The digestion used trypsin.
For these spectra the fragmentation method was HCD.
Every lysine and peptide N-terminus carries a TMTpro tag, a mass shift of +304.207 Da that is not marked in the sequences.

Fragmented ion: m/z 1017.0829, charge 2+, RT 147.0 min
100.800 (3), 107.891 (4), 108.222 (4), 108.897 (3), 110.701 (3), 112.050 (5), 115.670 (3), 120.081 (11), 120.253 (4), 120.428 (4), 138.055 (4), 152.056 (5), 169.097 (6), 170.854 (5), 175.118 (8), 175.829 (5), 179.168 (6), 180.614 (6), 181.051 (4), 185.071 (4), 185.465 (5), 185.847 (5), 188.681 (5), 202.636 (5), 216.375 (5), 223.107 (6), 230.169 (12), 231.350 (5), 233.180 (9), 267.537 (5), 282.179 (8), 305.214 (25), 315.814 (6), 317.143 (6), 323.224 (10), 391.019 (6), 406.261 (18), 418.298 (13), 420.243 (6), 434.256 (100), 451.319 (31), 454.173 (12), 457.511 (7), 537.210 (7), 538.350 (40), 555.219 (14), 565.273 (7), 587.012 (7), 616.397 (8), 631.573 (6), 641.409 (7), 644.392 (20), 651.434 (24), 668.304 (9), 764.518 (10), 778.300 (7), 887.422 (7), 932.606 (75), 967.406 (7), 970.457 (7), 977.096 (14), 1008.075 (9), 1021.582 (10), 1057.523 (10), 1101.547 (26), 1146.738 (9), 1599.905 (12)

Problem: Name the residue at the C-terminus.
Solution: Lysine, K.

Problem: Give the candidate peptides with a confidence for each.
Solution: EPIY(+79.97)TLPAIISK
Assignment confidence: 99%
Alternatives: -

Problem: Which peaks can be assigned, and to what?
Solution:
ion	m/z
y1 +K	451.319
y2 +S	538.350
y3 +I	651.434
y4 +I	764.518
y6 +PA	932.606
y8 +TL	1146.738
y11 +PIY(+79.97)	1599.905
b1 +E	434.256
b3 +PI	644.392
b4 +Y(+79.97)	887.422
b6 +TL	1101.547
b5-H2O	970.457
a1	406.261
a3	616.397
parent-H2O²⁺	1008.075
int(PA)	169.097
int(LPA)	282.179
int(PIY(+79.97))	454.173
int(PIY(+79.97)T)	555.219
int(PIY(+79.97)TL)	668.304
tag ion	305.214

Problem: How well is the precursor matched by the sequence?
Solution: The expected m/z is 1017.0826, making the error +0.3 ppm.

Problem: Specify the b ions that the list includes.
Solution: b1, b3, b4 and b6.

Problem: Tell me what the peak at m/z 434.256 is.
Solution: m/z 434.256 is identified as b1, representing the first residue (E), charge 1+.